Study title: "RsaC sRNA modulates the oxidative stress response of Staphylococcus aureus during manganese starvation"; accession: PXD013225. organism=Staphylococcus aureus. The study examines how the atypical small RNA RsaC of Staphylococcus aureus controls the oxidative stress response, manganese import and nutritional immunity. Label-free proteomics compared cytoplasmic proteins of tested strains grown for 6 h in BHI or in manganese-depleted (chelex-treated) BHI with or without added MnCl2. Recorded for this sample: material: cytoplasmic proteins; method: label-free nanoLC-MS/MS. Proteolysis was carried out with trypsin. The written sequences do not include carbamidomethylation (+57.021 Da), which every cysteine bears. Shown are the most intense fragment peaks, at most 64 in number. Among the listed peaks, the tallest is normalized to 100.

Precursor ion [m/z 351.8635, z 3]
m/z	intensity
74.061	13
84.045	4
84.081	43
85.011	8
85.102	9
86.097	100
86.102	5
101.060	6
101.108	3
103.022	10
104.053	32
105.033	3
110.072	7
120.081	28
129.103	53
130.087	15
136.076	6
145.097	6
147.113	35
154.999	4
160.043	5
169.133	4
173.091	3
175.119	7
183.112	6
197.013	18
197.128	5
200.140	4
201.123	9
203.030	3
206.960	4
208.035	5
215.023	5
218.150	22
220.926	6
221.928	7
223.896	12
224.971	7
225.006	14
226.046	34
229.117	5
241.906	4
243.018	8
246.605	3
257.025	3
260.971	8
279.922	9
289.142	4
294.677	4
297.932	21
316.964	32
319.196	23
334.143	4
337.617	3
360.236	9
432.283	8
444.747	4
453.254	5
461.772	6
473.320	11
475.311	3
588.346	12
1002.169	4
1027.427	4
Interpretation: MKFTNLTAK
Estimated probability: 0.99
Mods: none
Formula: C47H80N12O13S
Monoisotopic mass: 1052.5689 Da
Share of listed intensity explained: 52%
Backbone bonds with an ion: 5 of 8
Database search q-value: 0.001
Measured neutral mass: 1052.569 Da
Fragment assignments:
74.061 y1^2
84.081 Imm-K-NH3
86.097 Imm-L/I
101.108 Imm-K
104.053 Imm-M
120.081 Imm-F
129.103 y1-H2O
130.087 y1-NH3
147.113 y1
200.140 y2-H2O
201.123 y2-NH3
218.150 y2
319.196 y3
432.283 y4
453.254 y8-NH3^2
461.772 y8^2